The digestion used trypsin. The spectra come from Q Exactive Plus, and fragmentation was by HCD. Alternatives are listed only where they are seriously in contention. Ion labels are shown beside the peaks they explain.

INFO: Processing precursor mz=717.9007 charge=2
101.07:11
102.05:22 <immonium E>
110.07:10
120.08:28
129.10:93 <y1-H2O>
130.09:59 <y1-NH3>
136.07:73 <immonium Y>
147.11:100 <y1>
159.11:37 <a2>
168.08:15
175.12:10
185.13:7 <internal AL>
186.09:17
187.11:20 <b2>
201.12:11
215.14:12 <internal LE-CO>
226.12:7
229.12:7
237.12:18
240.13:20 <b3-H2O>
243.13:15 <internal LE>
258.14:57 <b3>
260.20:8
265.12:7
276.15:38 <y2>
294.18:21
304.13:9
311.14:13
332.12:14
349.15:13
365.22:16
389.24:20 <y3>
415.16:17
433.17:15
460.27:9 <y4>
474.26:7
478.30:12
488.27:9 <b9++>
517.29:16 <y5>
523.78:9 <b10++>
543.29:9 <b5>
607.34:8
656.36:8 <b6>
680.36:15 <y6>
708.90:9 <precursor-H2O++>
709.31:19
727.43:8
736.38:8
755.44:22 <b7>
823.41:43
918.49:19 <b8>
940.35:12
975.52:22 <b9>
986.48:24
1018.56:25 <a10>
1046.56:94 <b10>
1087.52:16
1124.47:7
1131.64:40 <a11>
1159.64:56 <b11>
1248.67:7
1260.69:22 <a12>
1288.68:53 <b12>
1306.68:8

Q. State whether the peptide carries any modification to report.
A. The answer is no.

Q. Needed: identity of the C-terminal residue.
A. Lysine, i.e. K.

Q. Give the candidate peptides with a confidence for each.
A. SVAERIVYGALEK
Estimated probability: 99%

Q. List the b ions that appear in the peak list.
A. b2, b3, b5, b6, b7, b8, b9, b10, b11 and b12.

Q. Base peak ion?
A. Identity of m/z 147.11: y1 - the last residue (K), charge 1+.